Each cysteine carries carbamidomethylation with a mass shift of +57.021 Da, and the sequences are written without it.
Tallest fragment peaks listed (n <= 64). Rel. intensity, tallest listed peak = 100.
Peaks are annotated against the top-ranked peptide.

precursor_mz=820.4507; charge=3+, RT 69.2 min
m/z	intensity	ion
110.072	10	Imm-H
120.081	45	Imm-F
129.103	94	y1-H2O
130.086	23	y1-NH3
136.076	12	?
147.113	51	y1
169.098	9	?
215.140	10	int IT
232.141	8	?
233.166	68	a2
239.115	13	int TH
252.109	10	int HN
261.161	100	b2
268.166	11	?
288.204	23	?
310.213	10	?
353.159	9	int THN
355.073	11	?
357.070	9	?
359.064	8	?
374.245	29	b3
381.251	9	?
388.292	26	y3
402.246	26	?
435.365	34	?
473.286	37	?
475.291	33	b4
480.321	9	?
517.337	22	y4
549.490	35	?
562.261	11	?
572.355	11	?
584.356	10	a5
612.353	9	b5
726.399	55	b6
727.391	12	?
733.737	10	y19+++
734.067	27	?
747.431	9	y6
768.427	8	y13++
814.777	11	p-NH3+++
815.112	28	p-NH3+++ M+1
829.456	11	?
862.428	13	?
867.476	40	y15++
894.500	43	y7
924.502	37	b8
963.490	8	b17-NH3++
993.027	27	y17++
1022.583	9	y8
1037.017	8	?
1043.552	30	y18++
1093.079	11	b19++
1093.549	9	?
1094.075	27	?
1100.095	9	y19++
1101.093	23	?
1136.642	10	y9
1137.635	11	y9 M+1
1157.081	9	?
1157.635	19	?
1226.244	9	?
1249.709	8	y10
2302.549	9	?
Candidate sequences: {"FLITHNPTNATLNKFTEELKK": "confident"}
Modifications: none
Formula: C112H179N29O33
Calculated monoisotopic mass: 2458.3220 Da
Share of listed intensity explained: 67%
Bond coverage: 15 of 20
Protein match: Protein tyrosine phosphatase type IVA 2 (PTP4A2, Q12974)
Location: 16-36
Species: Homo sapiens
Order not fixed by the main ion series: F1-L2, P7-T8, N9-T11, T16-E17

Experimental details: The sample material stems from Homo sapiens. Digestion of the proteins employed trypsin. Fragmentation was carried out by HCD.